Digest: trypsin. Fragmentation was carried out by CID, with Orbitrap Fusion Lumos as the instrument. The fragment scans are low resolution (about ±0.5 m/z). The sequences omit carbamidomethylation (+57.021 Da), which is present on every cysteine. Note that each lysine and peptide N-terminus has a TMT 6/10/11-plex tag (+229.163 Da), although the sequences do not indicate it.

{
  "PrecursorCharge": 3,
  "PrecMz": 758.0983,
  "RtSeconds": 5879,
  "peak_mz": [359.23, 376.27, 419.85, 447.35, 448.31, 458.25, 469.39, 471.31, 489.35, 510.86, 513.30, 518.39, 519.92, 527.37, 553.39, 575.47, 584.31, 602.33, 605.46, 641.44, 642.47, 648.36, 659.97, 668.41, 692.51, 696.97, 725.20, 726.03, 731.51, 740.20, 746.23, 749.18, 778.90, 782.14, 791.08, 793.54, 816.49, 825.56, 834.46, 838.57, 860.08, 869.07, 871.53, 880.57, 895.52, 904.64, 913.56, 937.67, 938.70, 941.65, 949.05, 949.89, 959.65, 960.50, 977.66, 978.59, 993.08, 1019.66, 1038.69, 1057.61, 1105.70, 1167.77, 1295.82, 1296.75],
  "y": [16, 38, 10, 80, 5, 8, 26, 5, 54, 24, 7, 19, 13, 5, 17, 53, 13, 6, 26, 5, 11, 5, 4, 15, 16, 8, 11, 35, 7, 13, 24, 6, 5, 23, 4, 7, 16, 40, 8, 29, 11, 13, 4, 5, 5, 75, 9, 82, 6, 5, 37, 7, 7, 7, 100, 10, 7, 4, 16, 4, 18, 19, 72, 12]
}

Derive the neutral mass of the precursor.
Applying (m/z − 1.00728) × 3 yields 2271.273 Da.

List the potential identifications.
VVVDPVVTEQPSTSSAAK (very strong)

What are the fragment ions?
y8 = 977.66, b7 = 937.67, y2 = 447.35, b16-H2O(2+) = 904.64, b10 = 1295.82, y8(2+) = 489.35, b9-H2O(2+) = 575.47, b14-H2O(2+) = 825.56, y1 = 376.27, b17(2+) = 949.05, b6 = 838.57, b7(2+) = 469.39, y4 = 605.46, b13-H2O(2+) = 782.14, y3 = 518.39, b9 = 1167.77, y9 = 1105.70, y9(2+) = 553.39, b8 = 1038.69, y5 = 692.51, y1-NH3 = 359.23, y11(2+) = 668.41, b8(2+) = 519.92, b9(2+) = 584.31, b15-H2O(2+) = 869.07, b10 M+1 = 1296.75, b4 = 642.47, y8 M+1 = 978.59, b6(2+) = 419.85, b16(2+) = 913.56, b11(2+) = 696.97, b14(2+) = 834.46, y8-H2O = 959.65, b12-H2O(2+) = 731.51, y6 = 793.54, b7 M+1 = 938.70, b10(2+) = 648.36, b3 = 527.37, y2 M+1 = 448.31, y7 = 880.57, b13(2+) = 791.08

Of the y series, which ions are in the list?
y1, y2, y3, y4, y5, y6, y7, y8, y9 and y11.

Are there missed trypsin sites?
None.